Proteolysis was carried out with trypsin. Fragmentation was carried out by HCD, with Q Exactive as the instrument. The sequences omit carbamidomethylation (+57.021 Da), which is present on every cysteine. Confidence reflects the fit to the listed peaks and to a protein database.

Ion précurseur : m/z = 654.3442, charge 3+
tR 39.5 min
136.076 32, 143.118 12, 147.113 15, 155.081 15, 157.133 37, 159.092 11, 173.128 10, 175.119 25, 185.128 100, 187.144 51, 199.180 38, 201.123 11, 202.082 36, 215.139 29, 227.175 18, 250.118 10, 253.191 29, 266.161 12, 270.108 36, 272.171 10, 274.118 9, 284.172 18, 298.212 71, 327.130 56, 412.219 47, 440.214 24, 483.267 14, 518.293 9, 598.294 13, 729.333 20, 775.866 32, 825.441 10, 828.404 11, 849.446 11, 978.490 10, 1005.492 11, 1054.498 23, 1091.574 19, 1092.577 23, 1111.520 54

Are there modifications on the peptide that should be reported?
No modifications to list.

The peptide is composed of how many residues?
It contains 19 residues.

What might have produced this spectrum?
1) IAILPGDGIGPEVMDQAHK (prob. 0.99)

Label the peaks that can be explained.
147.113 → y(1)
157.133 → a(2)
185.128 → b(2)
266.161 → y(2)-18
270.108 → PGD internal
284.172 → y(2)
298.212 → b(3)
327.130 → PGDG internal
440.214 → PGDGI internal
483.267 → y(4)
598.294 → y(5)
729.333 → y(6)
775.866 → y(15)^2
828.404 → y(7)
1054.498 → y(9)
1111.520 → y(10)

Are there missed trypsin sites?
Missed cleavages: none.

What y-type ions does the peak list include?
y1, y2, y4, y5, y6, y7, y9, y10 and y15.

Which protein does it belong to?
3-isopropylmalate dehydrogenase (leuB, B6ELJ9), residues 8 to 26.

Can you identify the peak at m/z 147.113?
Ion y(1) is the peak at m/z 147.113: the last residue (K), charge 1+.